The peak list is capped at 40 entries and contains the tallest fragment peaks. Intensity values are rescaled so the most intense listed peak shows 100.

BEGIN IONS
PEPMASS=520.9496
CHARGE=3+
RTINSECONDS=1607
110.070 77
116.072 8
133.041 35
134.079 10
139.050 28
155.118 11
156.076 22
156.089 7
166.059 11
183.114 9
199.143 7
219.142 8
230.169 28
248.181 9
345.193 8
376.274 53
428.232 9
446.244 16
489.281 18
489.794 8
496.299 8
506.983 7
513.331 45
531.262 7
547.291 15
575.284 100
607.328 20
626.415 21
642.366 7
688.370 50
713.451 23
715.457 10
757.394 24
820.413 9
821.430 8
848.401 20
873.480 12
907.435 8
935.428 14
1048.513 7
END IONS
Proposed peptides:
1. [+229.1629]-DTELC[+57.0215]SLHK[+229.1629]	0.99
PTMs: a TMT 6/10/11-plex tag on the N-terminus, carbamidomethylation on C5 and a TMT 6/10/11-plex tag on K9
Elemental formula: C61[13C]8H115N15[15N]2O21S
Bonds covered: 8 of 8
Precursor neutral mass: 1559.827 Da
Order not shown by the fragments: none
Assignments:
ion	m/z
b3	575.284
imm H	110.070
y1	376.274
b4	688.370
y2	513.331
imm C(cam)	133.041
whole tag	230.169
y4	713.451
y3	626.415
b5	848.401
b2	446.244
a3	547.291
b6	935.428
y5	873.480
b2-H2O	428.232
y2-NH3	496.299
a6	907.435
b1	345.193
b7	1048.513

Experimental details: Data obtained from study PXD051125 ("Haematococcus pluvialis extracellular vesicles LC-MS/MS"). The study profiles the proteins of extracellular vesicles isolated from the culture medium of the microalga Haematococcus pluvialis at three growth stages (green vegetative motile, green nonmotile, red nonmotile cyst), grown under high light and sodium acetate stress. Two biological replicates per stage were TMT-labelled, pooled, and fractionated by HPLC before LC-MS/MS. Sample conditions: organism: Haematococcus pluvialis; material: extracellular vesicles from culture medium; treatment: high light (350 µmol/m2/s) and sodium acetate (45 mM) stress; extract: exosome protein extraction kit, tryptic peptides; method: TMT labelling, HPLC fractionation, LC-MS/MS. Digested with trypsin.